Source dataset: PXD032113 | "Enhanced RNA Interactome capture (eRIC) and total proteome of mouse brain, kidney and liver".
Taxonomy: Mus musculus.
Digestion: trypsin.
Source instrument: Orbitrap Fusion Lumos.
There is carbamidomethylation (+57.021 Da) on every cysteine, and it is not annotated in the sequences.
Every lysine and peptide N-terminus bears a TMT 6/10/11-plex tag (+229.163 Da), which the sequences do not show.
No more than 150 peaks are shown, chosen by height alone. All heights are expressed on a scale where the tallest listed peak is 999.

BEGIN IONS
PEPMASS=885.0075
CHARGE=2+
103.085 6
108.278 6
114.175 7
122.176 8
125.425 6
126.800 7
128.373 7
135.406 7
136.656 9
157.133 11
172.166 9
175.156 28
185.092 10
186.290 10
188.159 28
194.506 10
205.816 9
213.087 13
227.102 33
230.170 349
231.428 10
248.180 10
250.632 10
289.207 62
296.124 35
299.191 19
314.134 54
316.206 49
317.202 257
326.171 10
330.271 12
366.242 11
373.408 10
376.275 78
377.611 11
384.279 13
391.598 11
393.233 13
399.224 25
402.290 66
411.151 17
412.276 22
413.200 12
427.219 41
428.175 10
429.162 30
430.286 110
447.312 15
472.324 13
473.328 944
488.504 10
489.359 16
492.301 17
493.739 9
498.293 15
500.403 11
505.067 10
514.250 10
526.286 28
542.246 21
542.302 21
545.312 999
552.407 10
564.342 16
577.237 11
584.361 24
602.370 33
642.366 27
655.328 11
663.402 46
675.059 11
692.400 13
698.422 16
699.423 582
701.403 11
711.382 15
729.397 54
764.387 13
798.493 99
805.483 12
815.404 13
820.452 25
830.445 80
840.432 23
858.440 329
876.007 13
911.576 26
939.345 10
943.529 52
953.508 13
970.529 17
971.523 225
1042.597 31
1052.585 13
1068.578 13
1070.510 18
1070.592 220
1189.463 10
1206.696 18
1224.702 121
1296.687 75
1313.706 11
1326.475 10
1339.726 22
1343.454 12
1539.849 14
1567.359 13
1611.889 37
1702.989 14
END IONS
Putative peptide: SIDPSEIVPEPK [firm]
Mods: only the fixed ones
Elemental formula: C74[13C]8H135N15[15N]2O25
Calculated monoisotopic mass: 1768.0024 Da
Matched intensity: 85%
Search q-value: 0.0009
From protein: Low-density lipoprotein receptor-related protein 2 (Lrp2, A2ARV4)
Residues: 4563-4574
Measured neutral mass: 1768.000 Da
Assigned peaks: [(376.275, "y1+"), (473.328, "y2+"), (602.370, "y3+"), (699.423, "y4+"), (798.493, "y5+"), (911.576, "y6+"), (1224.702, "y9+"), (1339.726, "y10+"), (317.202, "b1+"), (430.286, "b2+"), (545.312, "b3+"), (642.366, "b4+"), (729.397, "b5+"), (858.440, "b6+"), (971.523, "b7+"), (1070.592, "b8+"), (1296.687, "b10+"), (584.361, "y3-H2O+"), (1206.696, "y9-H2O+"), (412.276, "b2-H2O+"), (711.382, "b5-H2O+"), (840.432, "b6-H2O+"), (953.508, "b7-H2O+"), (1052.585, "b8-H2O+"), (289.207, "a1+"), (402.290, "a2+"), (701.403, "a5+"), (830.445, "a6+"), (943.529, "a7+"), (1042.597, "a8+"), (876.007, "prec-H2O++"), (185.092, "PS internal"), (213.087, "DP internal"), (227.102, "PE internal"), (296.124, "PSE-H2O internal"), (314.134, "PSE internal"), (326.171, "IDP internal"), (413.200, "IDPS internal"), (427.219, "PSEI internal"), (429.162, "DPSE internal"), (526.286, "PSEIV internal"), (230.170, "tag ion")]